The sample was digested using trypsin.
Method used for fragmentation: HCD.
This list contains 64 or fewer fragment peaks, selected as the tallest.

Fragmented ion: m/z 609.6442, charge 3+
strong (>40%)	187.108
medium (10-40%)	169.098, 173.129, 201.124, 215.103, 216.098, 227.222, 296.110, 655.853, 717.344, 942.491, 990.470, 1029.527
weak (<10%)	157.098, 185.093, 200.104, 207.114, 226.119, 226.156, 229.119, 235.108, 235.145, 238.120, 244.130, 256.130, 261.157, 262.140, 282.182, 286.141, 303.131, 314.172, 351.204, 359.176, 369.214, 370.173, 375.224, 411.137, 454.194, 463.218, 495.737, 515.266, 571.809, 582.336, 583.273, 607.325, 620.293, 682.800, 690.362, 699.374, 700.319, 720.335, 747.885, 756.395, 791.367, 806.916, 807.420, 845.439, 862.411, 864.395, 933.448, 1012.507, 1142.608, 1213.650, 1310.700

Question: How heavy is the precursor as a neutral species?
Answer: Multiplying (m/z − 1.00728) by 3 gives a neutral mass of 1825.911 Da.

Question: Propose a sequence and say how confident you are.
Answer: DVTNSPAISPKPPMMNK (almost certain)

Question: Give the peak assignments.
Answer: {"y2": 261.157, "y5": 620.293, "y6": 717.344, "y6^2": 359.176, "y7": 845.439, "y8": 942.491, "y9": 1029.527, "y9^2": 515.266, "y10": 1142.608, "y10^2": 571.809, "y11": 1213.650, "y11^2": 607.325, "y12": 1310.700, "y12^2": 655.853, "y13^2": 699.374, "y14^2": 756.395, "y15^2": 806.916, "b2": 215.103, "y2-17": 244.130, "y6-17": 700.319, "y9-17": 1012.507, "y13-18^2": 690.362, "y14-17^2": 747.885, "a2": 187.108, "int(SP-28)": 157.098, "int(PA)": 169.098, "int(VT-28)": 173.129, "int(SP)": 185.093, "int(VT)": 201.124, "int(TN)": 216.098, "int(PK)": 226.156, "int(SPA-18)": 238.120, "int(SPA)": 256.130, "int(PAI)": 282.182, "int(TNS)": 303.131, "int(SPAI)": 369.214, "int(NSPA)": 370.173, "y15^2 iso1": 807.420}

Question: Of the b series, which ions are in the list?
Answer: b2.

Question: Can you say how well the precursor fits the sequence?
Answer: We calculate m/z 609.6428, so the error is +2.3 ppm.

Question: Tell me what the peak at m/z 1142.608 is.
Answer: Identity of m/z 1142.608: y10 - the last 10 residues (ISPKPPMMNK), charge 1+.